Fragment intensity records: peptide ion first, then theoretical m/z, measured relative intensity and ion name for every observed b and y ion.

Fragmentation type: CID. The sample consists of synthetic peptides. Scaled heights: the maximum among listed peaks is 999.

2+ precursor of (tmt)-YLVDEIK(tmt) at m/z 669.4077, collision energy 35
376.28 260 y1
393.23 340 b1
489.36 300 y2
506.32 410 b2
605.39 290 b3
618.40 859 y3
720.41 999 b4
733.43 430 y4
832.50 400 y5
849.46 350 b5
945.58 410 y6
962.54 190 b6

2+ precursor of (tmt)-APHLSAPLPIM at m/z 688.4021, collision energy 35
263.14 50 y2
301.21 20 b1
360.20 350 y3
368.22 20 b5++
398.26 20 b2
403.74 90 b6++
452.27 120 b7++
473.28 20 y4
489.78 10 y9++
508.81 410 b8++
535.32 110 b3
538.30 10 y10++
557.33 270 b9++
570.33 250 y5
613.88 999 b10++
641.37 80 y6
648.40 310 b4
728.40 30 y7
735.44 100 b5
806.47 490 b6
841.49 30 y8
903.52 20 b7
1016.61 699 b8
1075.60 20 y10
1113.66 20 b9

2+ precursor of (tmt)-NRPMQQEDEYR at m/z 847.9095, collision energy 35
338.18 470 y2
344.21 40 b1
467.22 450 y3
484.21 20 y7++
492.77 20 b6++
500.31 120 b2
549.73 20 y8++
557.29 40 b7++
582.25 140 y4
614.80 280 b8++
679.32 130 b9++
711.29 80 y5
728.41 120 b4
760.85 90 b10++
856.47 30 b5
967.41 40 y7
984.52 30 b6
1113.57 200 b7
1195.50 300 y9
1228.59 999 b8
1357.64 350 b9
1520.70 100 b10

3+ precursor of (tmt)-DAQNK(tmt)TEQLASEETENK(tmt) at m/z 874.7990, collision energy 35
345.20 140 b1
376.28 140 y1
416.23 40 b2
489.75 10 y6++
490.32 160 y2
508.30 100 b5++
544.29 40 b3
558.82 130 b6++
619.36 170 y3
623.35 470 b7++
625.33 20 y9++
658.34 50 b4
687.37 799 b8++
689.36 80 y10++
720.41 340 y4
743.92 839 b9++
779.44 999 b10++
804.40 20 y12++
822.95 519 b11++
849.45 270 y5
887.47 230 b12++
951.99 300 b13++
978.49 180 y6
983.03 40 y13++
1002.52 200 b14++
1015.59 20 b5
1040.05 50 y14++
1065.53 430 y7
1067.04 330 b15++
1104.08 30 y15++
1116.64 50 b6
1124.06 160 b16++
1136.56 280 y8
1139.60 190 y16++
1245.68 40 b7
1249.65 120 y9
1373.74 60 b8
1377.71 90 y10
1486.83 40 b9
1506.75 50 y11
1557.86 40 b10

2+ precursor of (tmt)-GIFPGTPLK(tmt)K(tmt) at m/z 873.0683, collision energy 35
287.19 120 b1
376.28 190 y1
400.28 390 b2
522.86 20 y5++
547.34 549 b3
551.37 10 y6++
599.90 350 y7++
644.40 40 b4
673.43 260 y8++
685.43 160 b9++
701.42 40 b5
729.98 50 y9++
733.53 100 y2
802.47 270 b6
846.62 60 y3
899.52 10 b7
943.67 470 y4
1012.60 60 b8
1044.72 60 y5
1101.74 120 y6
1198.79 999 y7
1345.86 220 y8
1369.86 70 b9
1458.94 30 y9

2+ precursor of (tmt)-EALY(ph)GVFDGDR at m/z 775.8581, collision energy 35
290.15 10 y2
347.17 629 y3
359.21 270 b1
430.25 190 b2
462.19 110 y4
504.69 20 y8++
543.33 180 b3
561.24 80 y9++
596.76 30 y10++
609.26 110 y5
708.33 60 y6
765.35 60 y7
786.36 110 b4
843.39 80 b5
942.45 230 b6
1008.38 120 y8
1089.52 200 b7
1121.47 180 y9
1192.50 250 y10
1204.55 999 b8
1261.57 40 b9
1376.60 250 b10

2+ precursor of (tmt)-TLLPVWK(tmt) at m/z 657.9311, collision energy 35
331.22 120 b1
376.28 100 y1
444.30 380 b2
557.39 619 b3
562.36 200 y2
661.42 20 y3
753.51 70 b5
758.48 999 y4
871.56 150 y5
939.59 40 b6
984.64 80 y6

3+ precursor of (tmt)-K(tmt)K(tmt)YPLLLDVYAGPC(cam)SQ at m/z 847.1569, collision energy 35
394.14 20 y3
472.85 40 b2++
491.19 180 y4
548.21 210 y5
554.38 60 b3++
587.43 20 b1
619.25 150 y6
659.45 80 b5++
715.99 100 b6++
772.53 180 b7++
782.31 110 y7
830.04 220 b8++
879.58 819 b9++
881.38 70 y8
961.11 759 b10++
996.41 999 y9
1025.14 769 b12++
1073.67 10 b13++
1107.75 100 b3
1109.49 50 y10
1153.68 310 b14++
1197.20 250 b15++

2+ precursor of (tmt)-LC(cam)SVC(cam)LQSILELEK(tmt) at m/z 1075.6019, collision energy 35
343.25 180 b1
376.28 480 y1
503.28 270 b2
505.32 350 y2
590.32 539 b3
618.40 669 y3
689.39 649 b4
731.41 20 y10++
747.45 619 y4
780.95 20 y11++
824.46 20 y12++
849.42 839 b5
860.53 999 y5
904.48 10 y13++
962.50 569 b6
973.61 350 y6
1060.65 799 y7
1090.56 729 b7
1177.59 450 b8
1188.70 579 y8
1290.67 410 b9
1301.79 390 y9
1403.76 490 b10
1461.82 929 y10
1532.80 629 b11
1560.89 210 y11
1645.89 230 b12
1647.92 280 y12
1774.93 380 b13
1807.95 300 y13